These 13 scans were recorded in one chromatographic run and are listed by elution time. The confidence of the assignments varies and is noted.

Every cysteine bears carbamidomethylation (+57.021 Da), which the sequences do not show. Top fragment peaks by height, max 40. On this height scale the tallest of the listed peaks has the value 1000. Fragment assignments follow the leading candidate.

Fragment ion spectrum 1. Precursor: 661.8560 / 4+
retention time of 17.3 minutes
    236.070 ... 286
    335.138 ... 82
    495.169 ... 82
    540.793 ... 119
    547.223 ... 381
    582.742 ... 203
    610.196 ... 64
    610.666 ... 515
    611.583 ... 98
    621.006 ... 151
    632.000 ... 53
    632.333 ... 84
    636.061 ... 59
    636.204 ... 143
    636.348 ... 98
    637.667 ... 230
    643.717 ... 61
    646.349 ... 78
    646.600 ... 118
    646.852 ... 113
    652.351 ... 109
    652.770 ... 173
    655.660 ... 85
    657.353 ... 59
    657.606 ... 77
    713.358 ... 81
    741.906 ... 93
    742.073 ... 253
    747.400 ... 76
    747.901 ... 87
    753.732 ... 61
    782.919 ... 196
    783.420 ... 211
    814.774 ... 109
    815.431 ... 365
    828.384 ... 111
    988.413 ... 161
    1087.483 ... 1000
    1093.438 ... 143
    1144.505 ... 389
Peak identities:
- y_13(2+), 747.400
- y_14(2+), 782.919
- y_16(3+), 610.666
- y_22(3+), 814.774
- b_8, 815.431
- b_10(2+), 540.793
- prec-H2O(4+), 657.353
- prec-NH3(4+), 657.606
- y_13(2+) iso1, 747.901
- y_14(2+) iso1, 783.420
Leading candidate: TTAIQKGDHKAGEIQGQTRQHARL
Reliability: weak

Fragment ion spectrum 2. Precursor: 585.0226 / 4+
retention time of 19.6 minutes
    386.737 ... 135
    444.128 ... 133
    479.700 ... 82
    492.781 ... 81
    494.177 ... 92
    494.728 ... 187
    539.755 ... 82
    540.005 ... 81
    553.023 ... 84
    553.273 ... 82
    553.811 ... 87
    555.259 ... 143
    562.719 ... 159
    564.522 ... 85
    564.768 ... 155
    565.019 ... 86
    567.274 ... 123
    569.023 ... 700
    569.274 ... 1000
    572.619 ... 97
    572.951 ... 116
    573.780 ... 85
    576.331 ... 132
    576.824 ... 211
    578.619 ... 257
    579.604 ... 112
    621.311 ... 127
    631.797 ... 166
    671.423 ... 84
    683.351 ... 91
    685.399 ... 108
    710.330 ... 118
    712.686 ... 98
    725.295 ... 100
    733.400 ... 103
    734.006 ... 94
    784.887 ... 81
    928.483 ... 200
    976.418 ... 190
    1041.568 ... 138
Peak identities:
- y_18(3+), 710.330
- y_19(3+), 734.006
- b_11(2+), 567.274
- b_12(2+), 631.797
- b_17(3+), 621.311
- prec-CH4SO(4+), 569.023
- prec-CH4SO(4+) iso1, 569.274
Leading candidate: HASQGDRNPVAEKSLRDM(+15.99)M(+15.99)Y
Reliability: moderate

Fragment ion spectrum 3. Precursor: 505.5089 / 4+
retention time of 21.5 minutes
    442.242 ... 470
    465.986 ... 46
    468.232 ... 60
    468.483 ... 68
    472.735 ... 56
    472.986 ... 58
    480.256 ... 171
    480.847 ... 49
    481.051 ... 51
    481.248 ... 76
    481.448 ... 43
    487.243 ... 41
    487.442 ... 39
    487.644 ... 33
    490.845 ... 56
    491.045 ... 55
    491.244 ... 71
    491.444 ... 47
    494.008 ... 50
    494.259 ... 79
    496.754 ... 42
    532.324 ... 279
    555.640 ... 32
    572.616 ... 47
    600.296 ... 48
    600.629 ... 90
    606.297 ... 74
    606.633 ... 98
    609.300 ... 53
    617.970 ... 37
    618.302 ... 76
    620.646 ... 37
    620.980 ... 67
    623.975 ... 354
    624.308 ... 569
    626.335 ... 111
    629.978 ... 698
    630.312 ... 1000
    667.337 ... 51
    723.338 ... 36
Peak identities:
- y_15(3+), 555.640
- b_12(2+), 723.338
- b_15(3+), 572.616
- b_17(3+), 629.978
- b_17(3+) iso1, 630.312
Leading candidate: CGHCKTLKPEYAKAATAL
Reliability: strong
Modified residues: only the fixed ones | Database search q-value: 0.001

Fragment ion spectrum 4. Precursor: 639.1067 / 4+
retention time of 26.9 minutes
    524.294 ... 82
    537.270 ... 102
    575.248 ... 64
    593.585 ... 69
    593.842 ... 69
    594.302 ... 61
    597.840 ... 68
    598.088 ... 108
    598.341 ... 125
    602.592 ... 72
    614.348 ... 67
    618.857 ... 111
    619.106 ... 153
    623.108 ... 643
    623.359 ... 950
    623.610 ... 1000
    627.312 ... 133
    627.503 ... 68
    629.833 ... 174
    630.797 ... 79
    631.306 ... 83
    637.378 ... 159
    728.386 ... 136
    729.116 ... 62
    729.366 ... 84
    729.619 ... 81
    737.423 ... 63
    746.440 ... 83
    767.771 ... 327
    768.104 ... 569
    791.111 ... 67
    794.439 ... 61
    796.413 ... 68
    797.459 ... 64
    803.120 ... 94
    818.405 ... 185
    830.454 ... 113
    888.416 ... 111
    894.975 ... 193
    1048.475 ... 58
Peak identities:
- y_13(2+), 737.423
- y_15(2+), 830.454
- y_16(2+), 894.975
- b_5, 524.294
- b_6, 637.378
- b_21(3+), 767.771
- prec-CH4SO(4+), 623.108
- prec-CH4SO(4+) iso1, 623.359
- prec-CH4SO(4+) iso2, 623.610
- b_21(3+) iso1, 768.104
Leading candidate: RQPAALKEGEVGPM(+15.99)RRPVLAKSF
Reliability: strong
Modified residues: oxidation on M14 | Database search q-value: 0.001

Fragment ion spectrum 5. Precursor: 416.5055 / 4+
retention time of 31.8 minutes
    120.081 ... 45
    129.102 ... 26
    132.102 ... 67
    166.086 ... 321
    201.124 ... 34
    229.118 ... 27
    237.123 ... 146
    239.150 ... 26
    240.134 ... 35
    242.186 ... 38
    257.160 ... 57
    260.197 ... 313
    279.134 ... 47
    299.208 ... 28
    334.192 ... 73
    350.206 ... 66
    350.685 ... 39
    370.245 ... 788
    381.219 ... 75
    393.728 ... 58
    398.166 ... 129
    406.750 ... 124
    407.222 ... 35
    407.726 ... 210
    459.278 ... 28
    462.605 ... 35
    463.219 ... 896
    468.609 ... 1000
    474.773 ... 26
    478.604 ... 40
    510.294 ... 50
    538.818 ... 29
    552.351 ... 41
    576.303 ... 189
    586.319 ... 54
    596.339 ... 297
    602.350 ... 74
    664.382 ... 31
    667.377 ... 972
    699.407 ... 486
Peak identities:
- y_2, 260.197
- b_9(2+), 474.773
- b_10(2+), 538.818
- b_13(3+), 468.609
- y_1-H2O, 129.102
- y_2-H2O, 242.186
Leading candidate: HRIGNASVIKIVDIK
Reliability: weak

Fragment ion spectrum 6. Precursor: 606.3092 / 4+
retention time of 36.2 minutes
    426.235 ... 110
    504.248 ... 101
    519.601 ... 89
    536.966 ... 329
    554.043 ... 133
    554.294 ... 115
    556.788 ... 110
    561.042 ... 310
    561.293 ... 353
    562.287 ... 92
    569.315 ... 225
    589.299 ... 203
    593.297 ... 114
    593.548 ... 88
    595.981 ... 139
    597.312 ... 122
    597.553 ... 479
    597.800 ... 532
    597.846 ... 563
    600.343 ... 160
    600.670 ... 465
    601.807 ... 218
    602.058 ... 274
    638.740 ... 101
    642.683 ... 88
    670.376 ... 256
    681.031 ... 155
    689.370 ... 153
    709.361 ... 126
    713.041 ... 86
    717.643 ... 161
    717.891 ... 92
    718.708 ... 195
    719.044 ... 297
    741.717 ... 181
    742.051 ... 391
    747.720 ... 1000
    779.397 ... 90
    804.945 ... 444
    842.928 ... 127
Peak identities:
- b_14(3+), 519.601
- b_15(2+), 842.928
- b_15(3+), 562.287
- b_17(3+), 642.683
- b_19(3+), 718.708
- b_20(3+), 747.720
- b_5-NH3, 554.294
- prec-H2O(4+), 601.807
- prec-NH3(4+), 602.058
- b_19(3+) iso1, 719.044
Leading candidate: ELARTQVKAETEAEQKINNSY
Reliability: strong
Modified residues: none | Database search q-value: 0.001

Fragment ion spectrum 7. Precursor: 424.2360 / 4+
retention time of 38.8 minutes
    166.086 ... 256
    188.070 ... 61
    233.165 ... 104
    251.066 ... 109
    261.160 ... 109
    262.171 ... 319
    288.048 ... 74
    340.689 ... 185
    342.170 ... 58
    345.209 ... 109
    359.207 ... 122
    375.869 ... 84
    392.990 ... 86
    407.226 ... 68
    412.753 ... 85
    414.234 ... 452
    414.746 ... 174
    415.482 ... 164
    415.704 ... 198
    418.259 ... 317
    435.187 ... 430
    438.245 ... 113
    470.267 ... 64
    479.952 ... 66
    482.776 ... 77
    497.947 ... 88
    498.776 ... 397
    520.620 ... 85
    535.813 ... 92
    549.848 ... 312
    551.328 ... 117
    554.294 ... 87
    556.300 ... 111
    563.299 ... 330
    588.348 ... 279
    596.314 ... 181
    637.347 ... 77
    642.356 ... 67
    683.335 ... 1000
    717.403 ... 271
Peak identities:
- y_8(2+), 412.753
- y_9(2+), 470.267
- y_10(2+), 498.776
- y_11(2+), 563.299
- y_11(3+), 375.869
- y_11-H2O(2+), 554.294
- b_4-H2O, 438.245
- b_5-H2O, 551.328
- b_6-H2O(2+), 340.689
- GDLK internal, 414.234
Leading candidate: EGRLIEGDLKTGGHVL
Reliability: strong
Modified residues: none | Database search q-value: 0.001

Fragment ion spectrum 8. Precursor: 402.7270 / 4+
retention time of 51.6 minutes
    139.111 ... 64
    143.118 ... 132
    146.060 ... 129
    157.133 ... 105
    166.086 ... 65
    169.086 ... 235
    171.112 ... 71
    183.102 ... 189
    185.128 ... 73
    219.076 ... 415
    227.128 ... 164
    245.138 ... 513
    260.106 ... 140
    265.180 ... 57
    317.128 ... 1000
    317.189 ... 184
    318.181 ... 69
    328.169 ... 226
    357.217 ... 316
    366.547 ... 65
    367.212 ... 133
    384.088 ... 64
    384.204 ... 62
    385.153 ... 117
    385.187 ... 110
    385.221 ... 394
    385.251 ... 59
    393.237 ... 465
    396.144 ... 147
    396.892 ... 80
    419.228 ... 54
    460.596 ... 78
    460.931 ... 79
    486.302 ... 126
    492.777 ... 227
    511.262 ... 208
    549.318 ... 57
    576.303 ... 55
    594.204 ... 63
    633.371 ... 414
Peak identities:
- y_4, 511.262
- y_12(3+), 460.596
- b_3, 385.221
- b_9(2+), 492.777
- b_10(2+), 549.318
- b_10(3+), 366.547
- b_3-H2O, 367.212
- y_12(3+) iso1, 460.931
Leading candidate: DLRVSGKDLIQNHL
Reliability: strong
Modified residues: none | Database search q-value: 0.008

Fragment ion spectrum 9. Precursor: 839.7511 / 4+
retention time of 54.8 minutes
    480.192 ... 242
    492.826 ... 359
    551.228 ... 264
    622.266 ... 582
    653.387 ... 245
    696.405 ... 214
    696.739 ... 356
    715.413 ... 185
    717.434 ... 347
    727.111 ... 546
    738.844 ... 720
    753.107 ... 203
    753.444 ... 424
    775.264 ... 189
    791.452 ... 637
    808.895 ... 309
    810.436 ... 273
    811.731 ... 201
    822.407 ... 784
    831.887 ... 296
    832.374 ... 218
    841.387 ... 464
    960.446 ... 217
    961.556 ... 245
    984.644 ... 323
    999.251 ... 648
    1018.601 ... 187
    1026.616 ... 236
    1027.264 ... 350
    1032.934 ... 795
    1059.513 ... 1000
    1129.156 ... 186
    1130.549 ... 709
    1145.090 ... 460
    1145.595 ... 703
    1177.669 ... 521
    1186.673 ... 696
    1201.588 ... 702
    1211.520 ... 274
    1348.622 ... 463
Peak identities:
- y_9, 984.644
- y_9(2+), 492.826
- y_21(3+), 727.111
- b_10, 1177.669
- b_11(2+), 653.387
- b_12(2+), 717.434
- b_19(3+), 696.405
- b_20(3+), 715.413
- b_21(2+), 1129.156
- b_21(3+), 753.107
- b_22(2+), 1186.673
- b_22(3+), 791.452
- b_27(3+), 961.556
- b_28(3+), 999.251
- b_29(3+), 1032.934
- b_19(3+) iso1, 696.739
- b_21(3+) iso1, 753.444
Leading candidate: VIHIERVSKDKKNGAVVNVGIDPSKVVITKL
Reliability: strong
Modified residues: none | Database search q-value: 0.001

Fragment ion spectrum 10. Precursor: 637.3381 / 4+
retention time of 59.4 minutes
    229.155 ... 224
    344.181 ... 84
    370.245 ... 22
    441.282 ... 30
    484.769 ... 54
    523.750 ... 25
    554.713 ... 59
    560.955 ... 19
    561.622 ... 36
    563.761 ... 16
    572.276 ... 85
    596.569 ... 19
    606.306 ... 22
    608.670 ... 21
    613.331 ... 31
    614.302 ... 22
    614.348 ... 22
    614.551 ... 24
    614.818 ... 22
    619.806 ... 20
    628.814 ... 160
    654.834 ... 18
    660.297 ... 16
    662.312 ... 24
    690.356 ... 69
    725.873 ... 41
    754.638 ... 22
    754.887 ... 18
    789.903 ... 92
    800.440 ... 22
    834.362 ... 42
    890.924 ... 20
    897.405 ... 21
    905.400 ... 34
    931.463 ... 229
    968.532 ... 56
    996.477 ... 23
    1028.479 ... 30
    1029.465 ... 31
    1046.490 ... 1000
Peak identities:
- y_6, 800.440
- y_8, 968.532
- y_8(2+), 484.769
- b_11(2+), 654.834
- b_12(2+), 690.356
- b_13(2+), 725.873
- b_14(2+), 789.903
- b_17(2+), 931.463
Leading candidate: RHSVDELRDTVAAQPADLHIRF
Reliability: strong
Modified residues: none | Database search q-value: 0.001

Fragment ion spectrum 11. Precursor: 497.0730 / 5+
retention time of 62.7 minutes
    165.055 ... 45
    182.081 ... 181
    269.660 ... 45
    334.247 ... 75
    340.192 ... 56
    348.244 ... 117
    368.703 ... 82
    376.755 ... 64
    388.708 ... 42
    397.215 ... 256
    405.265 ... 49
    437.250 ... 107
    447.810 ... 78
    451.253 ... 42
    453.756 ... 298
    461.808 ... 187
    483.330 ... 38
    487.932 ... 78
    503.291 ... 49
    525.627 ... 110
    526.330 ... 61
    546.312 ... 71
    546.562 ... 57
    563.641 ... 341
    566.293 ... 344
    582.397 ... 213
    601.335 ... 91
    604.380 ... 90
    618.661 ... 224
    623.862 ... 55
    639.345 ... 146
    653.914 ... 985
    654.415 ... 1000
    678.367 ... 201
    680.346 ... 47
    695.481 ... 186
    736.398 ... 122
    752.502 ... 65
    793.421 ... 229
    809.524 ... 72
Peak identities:
- y_5, 678.367
- y_12(3+), 487.932
- y_13(3+), 525.627
- y_14(3+), 563.641
- y_15(3+), 601.335
- y_16(3+), 639.345
- b_6, 680.346
- b_7, 793.421
- b_7(2+), 397.215
- b_7-NH3(2+), 388.708
- b_10-H2O(2+), 566.293
Leading candidate: AHFPININIENQGKKVEIRNF
Reliability: moderate
Alternative assignments: PKAEAAAPVAAAPATPHAEVKKERA - very weak

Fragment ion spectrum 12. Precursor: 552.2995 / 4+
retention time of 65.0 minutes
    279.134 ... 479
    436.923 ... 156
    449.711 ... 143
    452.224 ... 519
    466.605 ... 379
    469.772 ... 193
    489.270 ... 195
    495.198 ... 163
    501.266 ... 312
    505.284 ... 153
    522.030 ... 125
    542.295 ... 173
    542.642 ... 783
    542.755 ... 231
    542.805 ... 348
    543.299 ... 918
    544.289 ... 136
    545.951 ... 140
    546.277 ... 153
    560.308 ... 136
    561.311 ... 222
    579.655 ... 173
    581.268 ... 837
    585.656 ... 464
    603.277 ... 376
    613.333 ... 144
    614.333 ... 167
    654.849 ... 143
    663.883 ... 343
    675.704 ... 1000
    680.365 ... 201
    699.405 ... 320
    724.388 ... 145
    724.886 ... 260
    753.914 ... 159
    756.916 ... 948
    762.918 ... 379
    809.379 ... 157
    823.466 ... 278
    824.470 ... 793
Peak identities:
- y_3, 452.224
- y_4, 581.268
- y_6, 809.379
- b_13(2+), 663.883
- b_14(2+), 699.405
- b_14(3+), 466.605
- b_15(2+), 756.916
- b_16(3+), 542.642
- b_17(3+), 585.656
- b_19(3+), 675.704
Leading candidate: KVLDKTGDGVVTLADLENRY
Reliability: strong
Modified residues: none | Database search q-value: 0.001

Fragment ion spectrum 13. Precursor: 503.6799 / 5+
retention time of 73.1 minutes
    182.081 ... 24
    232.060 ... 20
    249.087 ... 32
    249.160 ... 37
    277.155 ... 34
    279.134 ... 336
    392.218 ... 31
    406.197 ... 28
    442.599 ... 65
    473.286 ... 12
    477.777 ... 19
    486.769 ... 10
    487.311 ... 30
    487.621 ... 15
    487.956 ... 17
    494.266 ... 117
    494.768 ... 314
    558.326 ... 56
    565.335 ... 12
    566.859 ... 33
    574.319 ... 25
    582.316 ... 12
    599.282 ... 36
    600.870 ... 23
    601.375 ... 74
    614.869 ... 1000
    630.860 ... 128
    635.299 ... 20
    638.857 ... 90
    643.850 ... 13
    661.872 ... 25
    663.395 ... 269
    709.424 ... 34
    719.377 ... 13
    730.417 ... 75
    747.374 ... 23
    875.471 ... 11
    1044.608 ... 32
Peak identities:
- y_10(2+), 566.859
- y_13(2+), 709.424
- y_13(3+), 473.286
- b_12(2+), 635.299
Leading candidate: INCHATSTLVGDIAEVKAIKKVF
Reliability: weak

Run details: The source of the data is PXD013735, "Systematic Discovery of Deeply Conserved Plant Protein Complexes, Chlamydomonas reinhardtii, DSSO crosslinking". The sample was taken from Chlamydomonas reinhardtii. Native lysate fractionated on BioSep SEC-s-4000; fractions crosslinked with 0.5 mM DSSO for 1 h, ultrafiltered, reduced/alkylated, digested with trypsin or chymotrypsin, C18 desalted; Orbitrap Fusion Lumos, 135 min data-dependent MS2 (CID) and MS3 (HCD) crosslink method. Sample conditions: run type: fraction series; strain: UTEX 90; material: whole-cell native extract; treatment: DSSO crosslinking (0.5 mM, 1 hour); extract: size exclusion chromatography fraction of native extract; fraction: SEC fraction 15. The digestion used chymotrypsin. Acquisition details: instrument Orbitrap Fusion Lumos, fragmentation CID.